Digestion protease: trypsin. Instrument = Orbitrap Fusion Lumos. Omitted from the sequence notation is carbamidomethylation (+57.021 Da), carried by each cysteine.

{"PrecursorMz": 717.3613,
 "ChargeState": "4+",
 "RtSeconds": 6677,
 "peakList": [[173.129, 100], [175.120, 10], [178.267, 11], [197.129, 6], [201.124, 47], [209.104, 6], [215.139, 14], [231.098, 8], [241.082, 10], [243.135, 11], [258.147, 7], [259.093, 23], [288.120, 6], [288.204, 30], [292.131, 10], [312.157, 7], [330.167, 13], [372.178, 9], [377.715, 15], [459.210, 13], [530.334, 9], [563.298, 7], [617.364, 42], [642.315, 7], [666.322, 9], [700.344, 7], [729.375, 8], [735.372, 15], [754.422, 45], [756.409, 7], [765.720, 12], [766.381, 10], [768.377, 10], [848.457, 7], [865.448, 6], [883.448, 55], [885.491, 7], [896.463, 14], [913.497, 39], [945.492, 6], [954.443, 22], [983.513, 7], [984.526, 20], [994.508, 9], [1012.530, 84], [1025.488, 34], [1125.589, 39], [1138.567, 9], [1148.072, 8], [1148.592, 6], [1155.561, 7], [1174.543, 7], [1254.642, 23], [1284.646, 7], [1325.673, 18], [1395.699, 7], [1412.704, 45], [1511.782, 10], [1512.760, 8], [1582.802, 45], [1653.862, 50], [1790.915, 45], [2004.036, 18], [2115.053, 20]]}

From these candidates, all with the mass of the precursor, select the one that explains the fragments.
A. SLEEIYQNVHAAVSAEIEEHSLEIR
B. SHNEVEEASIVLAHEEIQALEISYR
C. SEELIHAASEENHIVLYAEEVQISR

The answer is A. A count of matched b and y ions gives 22 for A, 1 for B and 5 for C.

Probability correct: 0.99
Fragment ions: [(173.129, "a2"), (175.120, "y1"), (201.124, "b2"), (209.104, "int. HA"), (215.139, "int. LE-CO"), (231.098, "int. EE-CO"), (241.082, "int. EE-H2O"), (243.135, "int. LE"), (258.147, "int. AVS"), (259.093, "int. EE"), (288.120, "int. SAE"), (288.204, "y2"), (292.131, "int. YQ"), (312.157, "b3-H2O"), (330.167, "b3"), (372.178, "int. LEE"), (377.715, "y6(2+)"), (459.210, "b4"), (530.334, "y4"), (563.298, "y9(2+)"), (617.364, "y5"), (754.422, "y6"), (765.720, "y20(3+)"), (865.448, "y7-H2O"), (945.492, "y17(2+)"), (994.508, "y8-H2O"), (1125.589, "y9"), (1148.072, "y20(2+)"), (1254.642, "y10"), (1325.673, "y11"), (1412.704, "y12"), (1511.782, "y13"), (1582.802, "y14"), (1653.862, "y15"), (1790.915, "y16"), (2004.036, "y18"), (2115.053, "y19-NH3")]